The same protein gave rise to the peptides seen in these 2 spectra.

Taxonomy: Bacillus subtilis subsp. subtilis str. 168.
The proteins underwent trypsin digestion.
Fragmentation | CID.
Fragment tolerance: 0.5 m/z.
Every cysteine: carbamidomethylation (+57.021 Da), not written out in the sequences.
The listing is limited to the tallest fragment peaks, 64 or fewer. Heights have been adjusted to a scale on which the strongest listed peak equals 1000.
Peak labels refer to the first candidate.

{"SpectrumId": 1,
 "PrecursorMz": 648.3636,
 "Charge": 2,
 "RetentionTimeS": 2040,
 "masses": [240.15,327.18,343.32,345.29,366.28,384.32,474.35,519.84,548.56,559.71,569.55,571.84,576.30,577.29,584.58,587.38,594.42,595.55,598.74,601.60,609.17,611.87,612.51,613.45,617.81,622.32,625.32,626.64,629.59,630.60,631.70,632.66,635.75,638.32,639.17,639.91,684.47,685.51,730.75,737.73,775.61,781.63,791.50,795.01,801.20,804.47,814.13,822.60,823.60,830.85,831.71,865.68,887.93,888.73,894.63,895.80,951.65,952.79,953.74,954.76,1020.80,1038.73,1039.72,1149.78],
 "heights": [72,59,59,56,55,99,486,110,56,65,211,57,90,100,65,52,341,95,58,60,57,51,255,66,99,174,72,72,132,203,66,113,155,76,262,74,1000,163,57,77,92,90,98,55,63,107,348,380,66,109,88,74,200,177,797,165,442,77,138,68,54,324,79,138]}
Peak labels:
mz,ion
684.47,y6
894.63,y8
474.35,y4
951.65,y9
822.60,b9
594.42,b7-H2O
1038.73,y10
612.51,b7
569.55,y11^2
895.80,y8 iso1
685.51,y6 iso1
1149.78,b12
519.84,y10^2
804.47,b9-H2O
384.32,b5-H2O
595.55,b7-H2O iso1
1039.72,y10 iso1
952.79,y9 iso1
240.15,b3-H2O
823.60,b9 iso1
613.45,b7 iso1
327.18,b4-H2O
345.29,b4
587.38,y5
Hits:
* ASVSGPIPLPTEK [0.99]

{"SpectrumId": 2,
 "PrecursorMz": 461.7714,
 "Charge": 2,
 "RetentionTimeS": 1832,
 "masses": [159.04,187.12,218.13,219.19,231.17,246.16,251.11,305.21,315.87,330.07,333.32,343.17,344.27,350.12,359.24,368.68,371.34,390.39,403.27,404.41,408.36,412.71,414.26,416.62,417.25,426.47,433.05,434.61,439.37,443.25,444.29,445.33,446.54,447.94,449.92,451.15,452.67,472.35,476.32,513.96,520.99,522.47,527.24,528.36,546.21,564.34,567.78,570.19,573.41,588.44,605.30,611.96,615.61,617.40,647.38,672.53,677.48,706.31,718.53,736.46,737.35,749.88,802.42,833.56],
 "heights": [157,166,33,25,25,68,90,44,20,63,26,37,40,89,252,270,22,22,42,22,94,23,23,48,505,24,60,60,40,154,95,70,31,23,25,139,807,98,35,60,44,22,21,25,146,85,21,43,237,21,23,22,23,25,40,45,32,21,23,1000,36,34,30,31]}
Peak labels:
mz,ion
736.46,y6
452.67,prec-H2O^2
417.25,b7^2
368.68,y6^2
359.24,y3
573.41,y5
187.12,b2
159.04,a2
451.15,b4
472.35,y4
350.12,b3
564.34,b5
246.16,y2
737.35,y6 iso1
677.48,b6
833.56,b7
718.53,y6-H2O
Hits:
* SVYTILRA [0.99]

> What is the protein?
Small ribosomal subunit protein uS10 (rpsJ, P21471).

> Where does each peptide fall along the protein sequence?
ASVSGPIPLPTEK (34-46), SVYTILRA (47-54).

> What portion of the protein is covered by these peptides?
The protein has 102 residues and they cover 21 of them (21%).